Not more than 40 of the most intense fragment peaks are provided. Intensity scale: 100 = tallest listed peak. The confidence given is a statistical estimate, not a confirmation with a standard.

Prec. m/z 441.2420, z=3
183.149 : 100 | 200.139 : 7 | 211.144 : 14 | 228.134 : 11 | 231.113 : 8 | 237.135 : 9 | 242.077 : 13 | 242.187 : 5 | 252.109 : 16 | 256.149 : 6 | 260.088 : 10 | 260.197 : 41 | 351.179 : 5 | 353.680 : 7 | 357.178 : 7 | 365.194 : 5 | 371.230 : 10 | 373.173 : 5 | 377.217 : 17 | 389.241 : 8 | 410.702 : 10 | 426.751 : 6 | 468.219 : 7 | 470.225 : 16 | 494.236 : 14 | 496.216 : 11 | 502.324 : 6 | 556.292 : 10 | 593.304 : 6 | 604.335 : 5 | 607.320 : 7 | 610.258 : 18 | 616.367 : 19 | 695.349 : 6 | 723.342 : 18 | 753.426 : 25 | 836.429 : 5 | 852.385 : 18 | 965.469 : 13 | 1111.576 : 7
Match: PIGSDVHNIELK
Match confidence: almost certain, 99%
Formula: C58H96N16O19; Theoretical neutral mass: 1320.7038 Da; Intensity explained: 76%; Bond coverage: 7 of 11; Protein: Large ribosomal subunit protein uL2 (rplB, Q8KAH5); Taxon: Chlorobaculum tepidum; Measured neutral mass: 1320.704 Da; Termini: one end was not made by the enzyme
Annotated peaks:
  183.149 a2
  200.139 int. NI-CO
  211.144 b2
  228.134 int. NI
  237.135 int. VH
  242.077 int. GSD-H2O
  242.187 y2-H2O
  252.109 int. HN
  260.088 int. GSD
  260.197 y2
  351.179 int. VHN
  353.680 b7++
  357.178 int. NIE
  365.194 int. HNI
  371.230 y3-H2O
  373.173 int. IGSD
  377.217 y6++
  389.241 y3
  410.702 b8++
  426.751 y7++
  470.225 b5
  494.236 int. HNIE
  502.324 y4
  556.292 y10++
  616.367 y5
  753.426 y6
  1111.576 y10

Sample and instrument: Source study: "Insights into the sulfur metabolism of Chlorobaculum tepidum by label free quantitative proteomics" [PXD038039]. Sample species: Chlorobaculum tepidum TLS. Experimental condition: material: whole cell lysate; time: 40 hours post incubation. The peptides come from proteins digested with trypsin. Fragmentation technique: HCD.